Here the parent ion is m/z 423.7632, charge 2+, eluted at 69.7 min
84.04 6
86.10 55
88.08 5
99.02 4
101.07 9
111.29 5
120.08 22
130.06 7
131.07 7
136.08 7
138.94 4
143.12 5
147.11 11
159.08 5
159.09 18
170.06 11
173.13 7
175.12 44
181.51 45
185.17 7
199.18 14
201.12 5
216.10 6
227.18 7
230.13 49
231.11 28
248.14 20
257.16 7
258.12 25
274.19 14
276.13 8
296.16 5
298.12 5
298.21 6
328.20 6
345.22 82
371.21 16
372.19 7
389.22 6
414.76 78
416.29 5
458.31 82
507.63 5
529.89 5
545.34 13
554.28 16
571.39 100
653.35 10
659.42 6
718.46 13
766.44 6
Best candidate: QFLIAVR [99%]
PTMs: none
Molecular formula: C40H67N11O9
Calculated monoisotopic mass: 845.5123 Da
Explained intensity: 67%
From protein: Flap endonuclease 1 (FEN1, P39748)
Termini: one end was not made by the enzyme
Peak annotations:
m/z 175.12: y1
m/z 274.19: y2
m/z 345.22: y3
m/z 458.31: y4
m/z 571.39: y5
m/z 718.46: y6
m/z 276.13: b2
m/z 389.22: b3
m/z 257.16: y2-NH3
m/z 328.20: y3-NH3
m/z 258.12: b2-H2O
m/z 371.21: b3-H2O
m/z 372.19: b3-NH3
m/z 101.07: a1
m/z 248.14: a2
m/z 414.76: p-H2O^2
m/z 199.18: int(LI-CO)
m/z 227.18: int(LI)
m/z 298.21: int(LIA)
m/z 84.04: immonium Q-NH3
m/z 86.10: immonium L/I
m/z 120.08: immonium F

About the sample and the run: Species sampled: Homo sapiens. Recorded for this sample: strain: HEK293T; material: cells; genotype: overexpression of FLAG-tagged LARS; extract: anti-FLAG affinity purification, in-gel digest of LARS band. The digesting enzyme was trypsin. Instrument used: Orbitrap Eclipse.